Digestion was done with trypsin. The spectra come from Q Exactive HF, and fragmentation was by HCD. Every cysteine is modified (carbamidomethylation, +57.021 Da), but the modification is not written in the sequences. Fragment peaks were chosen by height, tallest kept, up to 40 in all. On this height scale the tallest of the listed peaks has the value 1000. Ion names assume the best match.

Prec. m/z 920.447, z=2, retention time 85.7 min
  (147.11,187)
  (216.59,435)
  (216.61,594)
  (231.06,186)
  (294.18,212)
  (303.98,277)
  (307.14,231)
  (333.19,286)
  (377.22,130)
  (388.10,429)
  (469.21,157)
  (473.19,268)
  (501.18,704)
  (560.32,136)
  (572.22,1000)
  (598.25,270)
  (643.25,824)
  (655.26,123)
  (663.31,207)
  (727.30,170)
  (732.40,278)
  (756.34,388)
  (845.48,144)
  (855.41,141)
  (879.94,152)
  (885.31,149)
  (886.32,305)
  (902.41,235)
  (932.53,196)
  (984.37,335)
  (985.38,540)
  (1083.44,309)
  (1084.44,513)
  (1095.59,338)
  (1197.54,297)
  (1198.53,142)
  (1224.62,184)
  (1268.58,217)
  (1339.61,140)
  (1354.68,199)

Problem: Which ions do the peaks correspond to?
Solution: 147.11 (y1 +K), 333.19 (y2 +W), 560.32 (y4 +QV), 732.40 (y6 +AT), 845.48 (y7 +I), 932.53 (y8 +S), 1095.59 (y9 +Y), 1224.62 (y10 +E), 469.21 (b4-H2O), 598.25 (b5-H2O), 727.30 (b6-H2O)

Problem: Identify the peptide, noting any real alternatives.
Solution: EPLM[Oxidation]EEYSIATQVWK
Certainty: confident, 99%

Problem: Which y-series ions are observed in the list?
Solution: y1, y2, y4, y6, y7, y8, y9 and y10.

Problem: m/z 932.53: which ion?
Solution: Ion: y8. m/z: 932.53. Corresponds to the last 8 residues (SIATQVWK), charge 1+.

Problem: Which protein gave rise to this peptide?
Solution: AMP deaminase (AMPD2, A0A3Q1M723), residues 731 to 745.

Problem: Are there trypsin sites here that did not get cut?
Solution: Missed sites: 0.